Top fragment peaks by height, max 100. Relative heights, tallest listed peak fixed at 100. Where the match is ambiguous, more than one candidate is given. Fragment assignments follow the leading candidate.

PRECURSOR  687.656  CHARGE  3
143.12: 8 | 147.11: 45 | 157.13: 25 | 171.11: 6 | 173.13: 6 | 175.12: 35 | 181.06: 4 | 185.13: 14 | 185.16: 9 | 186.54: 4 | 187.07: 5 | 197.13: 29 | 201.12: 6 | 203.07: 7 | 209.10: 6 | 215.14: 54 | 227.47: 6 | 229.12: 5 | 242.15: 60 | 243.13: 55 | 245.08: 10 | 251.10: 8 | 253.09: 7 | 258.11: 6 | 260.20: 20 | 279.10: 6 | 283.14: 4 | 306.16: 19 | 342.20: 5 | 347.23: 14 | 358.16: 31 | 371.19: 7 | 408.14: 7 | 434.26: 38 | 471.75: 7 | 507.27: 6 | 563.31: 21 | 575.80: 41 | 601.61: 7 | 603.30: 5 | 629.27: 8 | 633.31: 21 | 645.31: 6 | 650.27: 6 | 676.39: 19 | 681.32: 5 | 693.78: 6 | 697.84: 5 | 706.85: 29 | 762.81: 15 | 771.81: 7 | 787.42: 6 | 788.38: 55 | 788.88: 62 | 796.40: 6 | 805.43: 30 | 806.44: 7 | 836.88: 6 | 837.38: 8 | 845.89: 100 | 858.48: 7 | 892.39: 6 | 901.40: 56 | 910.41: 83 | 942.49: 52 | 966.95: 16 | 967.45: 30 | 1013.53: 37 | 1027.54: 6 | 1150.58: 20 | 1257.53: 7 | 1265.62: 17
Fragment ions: [(147.11, "y1"), (260.20, "y2"), (347.23, "y3"), (434.26, "y4"), (563.31, "y5"), (676.39, "y6"), (805.43, "y7"), (942.49, "y8"), (471.75, "y8^2"), (1013.53, "y9"), (507.27, "y9^2"), (1150.58, "y10"), (575.80, "y10^2"), (1265.62, "y11"), (633.31, "y11^2"), (706.85, "y12^2"), (788.38, "y13^2"), (845.89, "y14^2"), (910.41, "y15^2"), (966.95, "y16^2"), (242.15, "b3"), (371.19, "b4"), (787.42, "y7-18"), (697.84, "y12-18^2"), (836.88, "y14-18^2"), (837.38, "y14-17^2"), (157.13, "int. AL-28"), (173.13, "int. SL-28"), (185.13, "int. AL"), (201.12, "int. SL"), (209.10, "int. HA"), (215.14, "int. LE-28"), (243.13, "int. LE"), (245.08, "int. ED"), (251.10, "int. DY-28"), (253.09, "int. DH"), (279.10, "int. DY"), (358.16, "int. LED"), (408.14, "int. EDY"), (788.88, "y13^2 M+1"), (967.45, "y16^2 M+1")]
Call: GALEDYFDHAHELESSLK
Match confidence: very high, 99%
PTMs: none
Molecular formula: C91H133N23O32
Bonds covered: 16 of 17
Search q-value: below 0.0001
From protein: UTP--glucose-1-phosphate uridylyltransferase (Pden_2297, A1B4E4)
Position in protein: 63-80
Protein's organism: Paracoccus denitrificans
Precursor neutral mass: 2059.946 Da
Order not shown by the fragments: G1-A2

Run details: This one is from Paracoccus denitrificans PD1222. The sample: strain: PD1222; material: cells; time: mid-exponential phase; extract: SDS lysate, tryptic peptides (SP3). enzyme=trypsin. Spectra were acquired on Q Exactive.